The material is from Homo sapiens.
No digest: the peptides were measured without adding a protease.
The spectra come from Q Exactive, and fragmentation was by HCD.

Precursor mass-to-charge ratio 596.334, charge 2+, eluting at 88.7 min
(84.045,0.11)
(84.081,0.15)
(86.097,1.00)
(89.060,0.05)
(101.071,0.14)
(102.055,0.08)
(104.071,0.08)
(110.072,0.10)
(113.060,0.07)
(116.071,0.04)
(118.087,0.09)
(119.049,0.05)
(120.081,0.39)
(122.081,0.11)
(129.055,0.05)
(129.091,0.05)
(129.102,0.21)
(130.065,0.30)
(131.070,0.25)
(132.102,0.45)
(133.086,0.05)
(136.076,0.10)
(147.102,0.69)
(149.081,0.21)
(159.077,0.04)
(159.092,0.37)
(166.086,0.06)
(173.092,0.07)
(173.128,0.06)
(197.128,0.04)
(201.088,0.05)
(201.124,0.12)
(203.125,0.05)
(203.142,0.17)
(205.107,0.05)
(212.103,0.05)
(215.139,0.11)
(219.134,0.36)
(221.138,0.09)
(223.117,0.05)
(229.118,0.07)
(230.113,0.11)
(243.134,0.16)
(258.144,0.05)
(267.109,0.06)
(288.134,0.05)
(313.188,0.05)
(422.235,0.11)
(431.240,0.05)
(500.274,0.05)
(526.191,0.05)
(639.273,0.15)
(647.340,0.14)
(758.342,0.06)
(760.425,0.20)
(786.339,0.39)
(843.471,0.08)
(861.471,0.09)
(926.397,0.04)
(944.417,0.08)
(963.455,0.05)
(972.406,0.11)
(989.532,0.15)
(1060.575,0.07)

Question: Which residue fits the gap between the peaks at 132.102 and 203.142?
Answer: The distance between the peaks is 71.040, which fits the residue mass of alanine (A), 71.037.

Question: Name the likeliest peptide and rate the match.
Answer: KELEFLTQAL [0.99]

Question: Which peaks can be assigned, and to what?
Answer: 84.045 is imm(E-H2O); 84.081 is imm(K-NH3); 86.097 is imm(L/I); 101.071 is imm(Q); 102.055 is imm(E); 120.081 is imm(F); 132.102 is y1; 203.142 is y2; 258.144 is b2; 313.188 is y3-H2O; 422.235 is b7-H2O++; 431.240 is b7++; 500.274 is b4; 647.340 is b5; 760.425 is b6; 861.471 is b7; 989.532 is b8; 1060.575 is b9

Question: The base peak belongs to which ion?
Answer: m/z 86.097 is due to imm(L/I), that is, the immonium ion of leucine or isoleucine.